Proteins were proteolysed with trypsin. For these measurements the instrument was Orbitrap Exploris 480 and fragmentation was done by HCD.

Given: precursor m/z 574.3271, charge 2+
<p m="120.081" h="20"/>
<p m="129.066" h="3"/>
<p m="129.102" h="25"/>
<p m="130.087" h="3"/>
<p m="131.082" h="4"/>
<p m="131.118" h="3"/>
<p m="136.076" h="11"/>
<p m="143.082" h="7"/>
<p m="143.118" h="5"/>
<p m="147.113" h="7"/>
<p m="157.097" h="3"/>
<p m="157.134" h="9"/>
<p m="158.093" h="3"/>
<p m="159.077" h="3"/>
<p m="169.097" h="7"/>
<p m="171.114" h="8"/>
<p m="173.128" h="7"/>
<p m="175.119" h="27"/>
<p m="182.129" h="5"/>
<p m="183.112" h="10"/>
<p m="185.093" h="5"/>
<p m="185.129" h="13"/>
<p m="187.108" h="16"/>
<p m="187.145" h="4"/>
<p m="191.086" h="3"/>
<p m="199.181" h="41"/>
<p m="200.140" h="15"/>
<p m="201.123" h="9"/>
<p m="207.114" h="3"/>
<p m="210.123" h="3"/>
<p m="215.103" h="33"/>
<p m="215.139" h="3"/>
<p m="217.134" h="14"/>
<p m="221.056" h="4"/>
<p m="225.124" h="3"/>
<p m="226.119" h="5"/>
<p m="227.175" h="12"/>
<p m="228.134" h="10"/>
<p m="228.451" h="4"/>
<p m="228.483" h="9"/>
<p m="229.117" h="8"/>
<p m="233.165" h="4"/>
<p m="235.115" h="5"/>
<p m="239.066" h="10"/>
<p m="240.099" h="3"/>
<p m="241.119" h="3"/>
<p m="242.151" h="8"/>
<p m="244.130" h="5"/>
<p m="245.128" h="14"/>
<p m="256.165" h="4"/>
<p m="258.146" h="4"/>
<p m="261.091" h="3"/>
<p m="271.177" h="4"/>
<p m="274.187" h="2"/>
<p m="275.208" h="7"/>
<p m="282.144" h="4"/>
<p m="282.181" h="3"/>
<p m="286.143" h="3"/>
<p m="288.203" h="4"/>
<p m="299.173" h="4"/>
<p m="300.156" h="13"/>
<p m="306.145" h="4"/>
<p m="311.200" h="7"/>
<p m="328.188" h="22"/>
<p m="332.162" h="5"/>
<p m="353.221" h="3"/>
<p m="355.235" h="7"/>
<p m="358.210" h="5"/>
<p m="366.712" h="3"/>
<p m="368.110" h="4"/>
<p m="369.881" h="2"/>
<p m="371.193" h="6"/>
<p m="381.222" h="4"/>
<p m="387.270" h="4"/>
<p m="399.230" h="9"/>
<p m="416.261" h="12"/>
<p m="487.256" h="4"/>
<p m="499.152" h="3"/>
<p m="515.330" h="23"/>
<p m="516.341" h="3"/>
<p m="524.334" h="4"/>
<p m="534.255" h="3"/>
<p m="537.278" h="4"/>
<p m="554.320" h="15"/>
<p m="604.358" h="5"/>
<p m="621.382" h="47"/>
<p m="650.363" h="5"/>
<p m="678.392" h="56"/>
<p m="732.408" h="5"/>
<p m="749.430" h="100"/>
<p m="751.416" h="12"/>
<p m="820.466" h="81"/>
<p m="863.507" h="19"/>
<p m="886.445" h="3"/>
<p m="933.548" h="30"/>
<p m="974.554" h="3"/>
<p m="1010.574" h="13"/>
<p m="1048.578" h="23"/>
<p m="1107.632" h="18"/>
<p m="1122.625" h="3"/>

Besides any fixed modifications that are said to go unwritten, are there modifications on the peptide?
Nope.

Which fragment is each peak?
749.430 is y6, 820.466 is y7, 129.102 is y1-H2O, 120.081 is imm(F), 200.140 is b2, 300.156 is AVE internal, 183.112 is b2-NH3, 399.230 is b5, 242.151 is AAV internal, 147.113 is y1, 371.193 is AAVE internal, 182.129 is b2-H2O, 650.363 is y5, 732.408 is y6-NH3, 381.222 is b5-H2O, 299.173 is GAAV internal, 282.144 is AVE-H2O internal, 130.087 is y1-NH3

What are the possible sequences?
#1 AKGAAVEINFK (confidence 90%)

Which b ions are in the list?
b2 and b5.

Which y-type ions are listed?
y1, y5, y6 and y7.

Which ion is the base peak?
m/z 749.430, ion y6, the last 6 residues (VEINFK), charge 1+.